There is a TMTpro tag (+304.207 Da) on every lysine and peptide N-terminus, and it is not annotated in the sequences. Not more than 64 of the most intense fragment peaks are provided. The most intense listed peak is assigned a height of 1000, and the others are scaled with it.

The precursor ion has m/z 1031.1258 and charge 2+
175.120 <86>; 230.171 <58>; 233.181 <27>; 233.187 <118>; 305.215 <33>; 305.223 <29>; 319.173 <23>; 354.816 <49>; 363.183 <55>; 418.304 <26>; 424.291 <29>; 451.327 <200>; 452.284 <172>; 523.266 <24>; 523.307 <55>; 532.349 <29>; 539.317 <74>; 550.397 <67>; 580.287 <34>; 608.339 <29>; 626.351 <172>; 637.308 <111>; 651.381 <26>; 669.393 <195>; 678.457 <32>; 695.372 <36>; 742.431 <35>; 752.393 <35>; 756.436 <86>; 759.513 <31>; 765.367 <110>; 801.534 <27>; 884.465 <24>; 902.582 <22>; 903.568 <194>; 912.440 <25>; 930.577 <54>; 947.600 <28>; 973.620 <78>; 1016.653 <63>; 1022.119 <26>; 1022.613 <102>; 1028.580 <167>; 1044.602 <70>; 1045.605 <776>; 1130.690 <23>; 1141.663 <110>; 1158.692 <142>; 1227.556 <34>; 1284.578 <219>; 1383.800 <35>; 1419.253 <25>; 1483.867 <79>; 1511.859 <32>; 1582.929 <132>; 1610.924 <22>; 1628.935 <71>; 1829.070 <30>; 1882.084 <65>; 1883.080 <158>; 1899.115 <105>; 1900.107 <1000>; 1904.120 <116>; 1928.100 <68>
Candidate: LNLREDIPQQVK
Reliability: near certain
Chemical formula: C79[13C]14H159N21[15N]4O26
Theoretical neutral mass: 2060.2239 Da
Error: +6.4 ppm
Explained intensity: 41%
Cleavages seen: 9 of 11
Observed mass: 2060.237 Da
Identified fragments:
- 305.215: intact tag
- 418.304: b(1)
- 451.327: y(1)
- 523.307: b(6)^2
- 532.349: b(2)
- 550.397: y(2)
- 678.457: y(3)
- 756.436: b(10)^2
- 801.534: b(4)
- 902.582: a(5)
- 903.568: y(5)
- 930.577: b(5)
- 1016.653: y(6)
- 1022.119: p-18^2
- 1022.613: p-17^2
- 1028.580: b(6)-17
- 1045.605: b(6)
- 1130.690: a(7)
- 1141.663: b(7)-17
- 1158.692: b(7)
- 1383.800: b(9)
- 1483.867: a(10)
- 1511.859: b(10)
- 1582.929: a(11)
- 1610.924: b(11)

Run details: The sample was prepared from Mus musculus. Tissue fractions run on short SDS gels, in-gel trypsin digestion, 18-plex TMT labeling, pooling, basic pH reverse phase fractionation; nano C18 90 min gradient, Q Exactive HF data-dependent HCD MS/MS. Protease for the digest: trypsin. MS/MS on Q Exactive HF, fragmentation by HCD.